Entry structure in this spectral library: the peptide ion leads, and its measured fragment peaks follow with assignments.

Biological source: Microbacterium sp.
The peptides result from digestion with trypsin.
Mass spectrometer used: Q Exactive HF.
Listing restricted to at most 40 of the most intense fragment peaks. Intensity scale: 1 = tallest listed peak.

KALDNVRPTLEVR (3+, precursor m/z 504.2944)
120.081:0.16
129.092:0.04
129.102:0.93
155.118:0.19
157.133:0.09 (internal AL-CO)
158.093:0.04 (y1-NH3)
175.119:0.33 (y1)
182.128:0.04 (b2-H2O)
183.113:0.16 (b2-NH3)
185.128:0.03 (internal AL)
191.118:0.04
200.139:0.04 (b2)
212.769:0.03
219.113:0.04
239.150:0.03
257.161:0.03 (y2-NH3)
274.187:1.00 (y2)
290.147:0.03
457.277:0.16
462.230:0.04
498.621:0.03 (parent-NH3+++)
533.267:0.04
542.313:0.14 (y9++)
599.831:0.09 (y10++)
643.335:0.03
646.346:0.03
647.354:0.04
656.373:0.32 (y11++)
669.367:0.03
691.891:0.68 (y12++)
714.414:0.28 (y6)
789.425:0.10
810.442:0.03
853.486:0.08 (y7-NH3)
870.518:0.04 (y7)
925.476:0.04
1038.551:0.09
1039.528:0.06
1081.597:0.03
1109.592:0.28
Posterior probability: 99%

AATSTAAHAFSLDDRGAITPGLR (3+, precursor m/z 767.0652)
171.076:0.38
175.119:0.83 (y1)
181.109:0.16 (internal AH-CO)
185.164:0.28
199.107:0.33 (internal TP)
209.103:0.40 (internal AH)
212.470:0.15
226.118:0.34 (b3-H2O)
242.113:0.35
244.129:0.72 (b3)
280.140:0.17 (internal AAH)
295.141:0.26
313.151:0.40 (b4-H2O)
343.161:0.16
378.178:0.14
396.189:0.33
414.198:0.39 (b5-H2O)
425.251:0.38 (y4-NH3)
432.209:0.15 (b5)
442.277:0.39 (y4)
467.228:0.30
470.787:0.26 (y9++)
485.233:0.33 (b6-H2O)
528.301:1.00 (y10++)
711.341:0.39 (b8)
759.409:0.34 (y14++)
782.374:0.27 (b9)
784.470:0.41 (y8)
794.926:0.44 (y15++)
795.428:0.49 (y15++ M+1)
863.457:0.75 (y16++)
898.964:0.53 (y17++)
899.481:0.56
934.494:0.32 (y18++)
934.991:0.43 (y18++ M+1)
940.562:0.15 (y9)
985.017:0.37 (y19++)
1028.533:0.16 (y20++)
1055.602:0.15 (y10)
1244.595:0.50 (b13)
Posterior probability: 99%

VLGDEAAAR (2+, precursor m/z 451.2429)
70.066:0.05
72.081:0.63 (imm. V)
86.097:0.87 (imm. L/I)
110.071:0.58
175.120:0.23 (y1)
181.108:0.19
185.165:1.00 (a2)
199.180:0.08
213.160:0.26 (b2)
213.419:0.05
225.098:0.05
253.094:0.44
317.193:0.04 (y3)
388.231:0.06 (y4)
517.272:0.21 (y5)
649.364:0.48
675.308:0.06
689.322:0.88 (y7)
802.408:0.06 (y8)
Posterior probability: 99%

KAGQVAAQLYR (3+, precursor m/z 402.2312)
84.045:0.09 (imm. Q-NH3)
84.081:0.11 (imm. K-NH3)
86.097:0.45 (imm. L/I)
101.071:0.07 (imm. Q)
116.071:0.06
136.075:0.32 (imm. Y)
143.118:0.22
145.022:0.06
157.133:0.21
158.092:0.06 (y1-NH3)
173.128:0.19
175.119:1.00 (y1)
195.112:0.06
200.102:0.09 (internal AQ)
201.121:0.06
212.409:0.10
272.138:0.06
321.155:0.07 (y2-NH3)
323.172:0.08
338.182:0.21 (y2)
367.211:0.07 (b4-H2O)
368.190:0.21 (b4-NH3)
385.220:0.43 (b4)
391.193:0.08
451.265:0.32 (y3)
456.292:0.06 (a5)
484.286:0.41 (b5)
555.324:0.10 (b6)
558.336:0.07
562.303:0.23 (y4-NH3)
579.324:0.28 (y4)
650.360:0.47 (y5)
Posterior probability: 99%